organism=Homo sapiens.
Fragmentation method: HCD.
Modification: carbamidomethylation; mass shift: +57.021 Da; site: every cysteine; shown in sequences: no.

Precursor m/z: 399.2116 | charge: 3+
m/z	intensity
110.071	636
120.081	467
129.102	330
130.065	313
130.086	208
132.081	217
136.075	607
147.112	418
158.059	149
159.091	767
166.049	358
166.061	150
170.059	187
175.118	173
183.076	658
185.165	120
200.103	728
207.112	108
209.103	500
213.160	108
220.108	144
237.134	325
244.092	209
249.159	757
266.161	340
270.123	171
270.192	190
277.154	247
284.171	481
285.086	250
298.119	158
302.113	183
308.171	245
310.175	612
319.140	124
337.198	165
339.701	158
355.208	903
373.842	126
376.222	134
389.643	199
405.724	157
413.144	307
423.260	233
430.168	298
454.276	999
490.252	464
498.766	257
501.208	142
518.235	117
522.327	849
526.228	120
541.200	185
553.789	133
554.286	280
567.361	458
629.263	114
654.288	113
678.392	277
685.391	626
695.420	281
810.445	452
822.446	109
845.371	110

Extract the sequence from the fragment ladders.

Since the precursor at m/z 399.2116 has charge 3+, its neutral mass is 1194.613 Da.

y series, read from the C-terminus, starting from water plus a proton (19.018):
y1 147.112: +128.094 = K
y2 284.171: +137.059 = H
y3 355.208: +71.037 = A
y4 454.276: +99.068 = V
y5 567.361: +113.085 = L/I
y6 695.420: +128.059 = Q
y7 810.445: +115.025 = D
The last y ion falls 385.18 short of MH+, which corresponds to residues left unassigned

b ladder from the N-terminus, baseline proton = 1.007:
b2 200.103: +199.096 = possibly A + Q (order not shown)
b4 501.208: +301.105 = possibly D + W (order not shown)
b5 629.263: +128.055 = Q

Across the two ladders, b 200.103 to the complement of y 810.445: 186.08 = W

Reading, N- to C-terminus: <199.096>WDQLVAHK (unresolved stretches are given as masses). L stands for leucine or isoleucine, which have the same mass.

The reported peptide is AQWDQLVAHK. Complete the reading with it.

199.096 = AQ (calculated 199.096)
Its calculated mass is 1194.615 Da, and the precursor gives 1194.613.

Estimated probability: 99%
Interpreted peaks:
110.071 → imm H
129.102 → y1-H2O
130.086 → y1-NH3
147.112 → y1
159.091 → imm W
183.076 → b2-NH3
185.165 → int LV-CO
200.103 → b2
209.103 → int AH
213.160 → int LV
244.092 → int DQ
266.161 → y2-H2O
284.171 → y2
302.113 → int WD
308.171 → int VAH
337.198 → y3-H2O
339.701 → y6-NH3^2+
355.208 → y3
405.724 → y7^2+
430.168 → int QWD
454.276 → y4
490.252 → y8-NH3^2+
498.766 → y8^2+
501.208 → b4
553.789 → y9-H2O^2+
554.286 → y9-NH3^2+
567.361 → y5
629.263 → b5
678.392 → y6-NH3
695.420 → y6
810.445 → y7